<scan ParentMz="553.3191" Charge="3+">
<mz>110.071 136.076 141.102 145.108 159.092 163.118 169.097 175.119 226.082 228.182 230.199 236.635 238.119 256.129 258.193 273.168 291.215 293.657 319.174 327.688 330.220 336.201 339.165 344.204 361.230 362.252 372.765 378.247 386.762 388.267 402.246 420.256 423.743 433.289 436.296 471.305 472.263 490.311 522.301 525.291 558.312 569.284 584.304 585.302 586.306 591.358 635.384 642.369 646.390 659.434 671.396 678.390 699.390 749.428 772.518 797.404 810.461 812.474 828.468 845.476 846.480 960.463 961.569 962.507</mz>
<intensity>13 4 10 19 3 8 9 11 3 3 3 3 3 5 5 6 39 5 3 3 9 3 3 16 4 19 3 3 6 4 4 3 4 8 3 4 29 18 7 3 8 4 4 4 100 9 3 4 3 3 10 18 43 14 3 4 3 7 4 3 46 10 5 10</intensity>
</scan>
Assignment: (itraq4)-GAAQNIIPASTGAAK(itraq4) (0.99)
PTMs: an iTRAQ 4-plex tag on the N-terminus and an iTRAQ 4-plex tag on K15 | Precursor error: -2.9 ppm | Observed mass: 1656.935 Da | Order taken from the database: G1-A2
Peak identities: 141.102 (PA-CO internal), 145.108 (cleaved tag), 169.097 (PA internal), 238.119 (PAS-H2O internal), 256.129 (PAS internal), 273.168 (b_2), 291.215 (y_1), 344.204 (b_3), 362.252 (y_2), 423.743 (y_8++), 433.289 (y_3), 472.263 (b_4), 490.311 (y_4), 558.312 (a_5), 569.284 (b_5-NH3), 586.306 (b_5), 591.358 (y_5), 671.396 (a_6), 678.390 (y_6), 699.390 (b_6), 749.428 (y_7), 812.474 (b_7), 828.468 (y_8-H2O), 846.480 (y_8)

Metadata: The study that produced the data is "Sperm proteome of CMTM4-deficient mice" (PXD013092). The sample under study is from Mus musculus. Experimental condition: material: sperm; itraq mix: Cmtm4 knockout and wild type. Protein digestion was performed with trypsin. Acquisition was done on Q Exactive.